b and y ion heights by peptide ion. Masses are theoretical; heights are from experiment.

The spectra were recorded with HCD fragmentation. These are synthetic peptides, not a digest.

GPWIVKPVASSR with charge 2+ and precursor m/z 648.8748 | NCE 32
155.081	19	b2
175.119	7	y1
341.161	79	b3
349.183	2	y3
372.722	5	y7^2
420.220	3	y4
454.245	27	b4
478.798	5	y9^2
519.289	2	y5
553.313	14	b5
571.838	7	y10^2
616.341	100	y6
620.364	6	y11^2
681.408	1	b6
744.436	64	y7
843.505	84	y8
956.589	30	y9
1142.668	13	y10

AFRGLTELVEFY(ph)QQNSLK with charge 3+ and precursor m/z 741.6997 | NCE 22
147.113	13	y1
260.197	10	y2
347.229	16	y3
388.208	8	b7^2
444.751	53	b8^2
461.272	17	y4
480.713	5	y7^2
494.285	55	b9^2
545.319	8	b5
554.247	71	y8^2
558.806	62	b10^2
589.330	17	y5
618.768	83	y9^2
632.340	18	b11^2
668.303	24	y10^2
717.389	31	y6
724.845	6	y11^2
753.855	15	b12^2
775.410	23	b7
817.884	9	b13^2
881.914	9	b14^2
888.494	71	b8
938.935	11	b15^2
960.419	71	y7
987.562	100	b9
1038.993	5	b17^2
1107.487	52	y8
1116.605	54	b10
1236.530	31	y9
1263.673	10	b11

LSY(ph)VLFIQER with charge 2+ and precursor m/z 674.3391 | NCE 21
175.119	10	y1
201.123	11	b2
304.162	11	y2
432.220	53	y3
444.153	20	b3
543.221	45	b4
545.304	53	y4
574.281	8	y8^2
617.797	28	y9^2
656.305	55	b5
692.373	100	y5
803.374	24	b6
805.457	44	y6
904.525	19	y7
916.458	24	b7
1044.517	6	b8
1147.555	21	y8
1173.559	3	b9
1234.587	3	y9

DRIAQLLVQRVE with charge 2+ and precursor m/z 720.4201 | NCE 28
148.060	8	y1
272.135	8	b2
531.289	4	y4
597.359	21	b10^2
630.357	4	y5
646.893	17	b11^2
662.907	100	y11^2
697.399	4	b6
743.441	4	y6
810.483	4	b7
909.552	4	b8
1055.621	4	y9

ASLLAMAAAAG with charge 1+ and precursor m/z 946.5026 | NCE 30
272.160	35	b3
385.245	58	b4
456.282	82	b5
587.322	60	b6
658.359	93	b7
729.396	100	b8
800.433	60	b9

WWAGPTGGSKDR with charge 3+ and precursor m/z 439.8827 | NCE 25
175.119	5	y1
281.651	1	y5^2
290.146	1	y2
310.162	3	y6^2
360.685	2	y7^2
373.166	8	b2
409.212	30	y8^2
418.241	1	y3
437.723	42	y9^2
473.241	100	y10^2
505.273	2	y4
562.294	5	y5
566.281	31	y11^2
619.316	15	y6
720.363	6	y7
817.416	3	y8
874.438	5	y9
945.475	2	y10